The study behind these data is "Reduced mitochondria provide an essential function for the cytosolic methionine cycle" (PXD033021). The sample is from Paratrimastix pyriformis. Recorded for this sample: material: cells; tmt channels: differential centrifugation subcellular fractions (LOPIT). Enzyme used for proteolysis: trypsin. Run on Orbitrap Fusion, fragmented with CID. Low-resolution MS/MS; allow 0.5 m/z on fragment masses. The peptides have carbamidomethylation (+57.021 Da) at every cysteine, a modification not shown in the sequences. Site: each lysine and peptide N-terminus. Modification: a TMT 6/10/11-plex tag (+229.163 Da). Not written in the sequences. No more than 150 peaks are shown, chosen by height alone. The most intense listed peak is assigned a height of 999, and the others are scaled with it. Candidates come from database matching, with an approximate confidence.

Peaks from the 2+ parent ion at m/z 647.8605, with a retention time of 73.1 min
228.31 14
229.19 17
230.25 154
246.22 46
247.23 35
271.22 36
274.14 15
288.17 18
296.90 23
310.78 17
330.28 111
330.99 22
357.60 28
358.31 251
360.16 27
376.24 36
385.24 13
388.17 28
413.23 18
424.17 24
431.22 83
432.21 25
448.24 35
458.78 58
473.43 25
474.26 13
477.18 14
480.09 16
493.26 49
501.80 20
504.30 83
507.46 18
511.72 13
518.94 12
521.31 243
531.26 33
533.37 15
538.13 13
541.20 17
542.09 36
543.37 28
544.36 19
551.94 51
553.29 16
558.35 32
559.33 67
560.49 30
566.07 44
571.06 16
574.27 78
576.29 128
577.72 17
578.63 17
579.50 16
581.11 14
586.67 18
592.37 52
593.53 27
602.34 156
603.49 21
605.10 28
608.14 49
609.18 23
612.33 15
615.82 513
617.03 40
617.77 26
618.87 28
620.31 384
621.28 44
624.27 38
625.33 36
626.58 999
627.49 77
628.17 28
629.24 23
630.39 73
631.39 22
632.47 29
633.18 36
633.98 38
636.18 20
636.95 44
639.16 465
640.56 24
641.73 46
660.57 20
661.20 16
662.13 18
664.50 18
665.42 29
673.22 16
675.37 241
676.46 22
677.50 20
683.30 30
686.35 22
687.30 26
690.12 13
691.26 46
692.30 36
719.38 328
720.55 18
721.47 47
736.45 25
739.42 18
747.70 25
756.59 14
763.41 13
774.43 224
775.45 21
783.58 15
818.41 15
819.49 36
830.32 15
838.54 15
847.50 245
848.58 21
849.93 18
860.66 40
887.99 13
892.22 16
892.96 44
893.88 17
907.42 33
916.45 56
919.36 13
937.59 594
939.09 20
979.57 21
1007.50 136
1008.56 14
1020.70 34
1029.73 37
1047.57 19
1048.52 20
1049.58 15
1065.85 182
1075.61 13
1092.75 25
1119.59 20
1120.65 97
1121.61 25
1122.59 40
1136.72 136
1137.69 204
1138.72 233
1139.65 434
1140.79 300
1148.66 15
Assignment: QYVVQCLR (prob. 0.99)
PTMs: only the fixed ones
Chemical formula: C54[13C]4H96N15[15N]O15S
Theoretical neutral mass: 1293.7066 Da
Mass error: -0.1 ppm
Backbone bonds with an ion: 7 of 7
Protein: non-specific serine/threonine protein kinase (PAPYR_10385, A0ABQ8UBR8)
Position in protein: 327-334
Species: Paratrimastix pyriformis
Observed mass: 1293.706 Da
Stretches of unproven order: none
Peak labels:
| m/z | ion |
|---|---|
| 448.24 | y3 |
| 576.29 | y4 |
| 675.37 | y5 |
| 774.43 | y6 |
| 937.59 | y7 |
| 358.31 | b1 |
| 521.31 | b2 |
| 620.31 | b3 |
| 719.38 | b4 |
| 847.50 | b5 |
| 1007.50 | b6 |
| 1120.65 | b7 |
| 271.22 | y2-NH3 |
| 431.22 | y3-NH3 |
| 504.30 | b2-NH3 |
| 602.34 | b3-H2O |
| 330.28 | a1 |
| 493.26 | a2 |
| 592.37 | a3 |
| 979.57 | a6 |
| 639.16 | precursor-H2O^2 |
| 432.21 | y3-NH3 isotope |
| 603.49 | b3-H2O isotope |
| 621.28 | b3 isotope |
| 676.46 | y5 isotope |
| 720.55 | b4 isotope |
| 775.45 | y6 isotope |
| 848.58 | b5 isotope |
| 1008.56 | b6 isotope |
| 1121.61 | b7 isotope |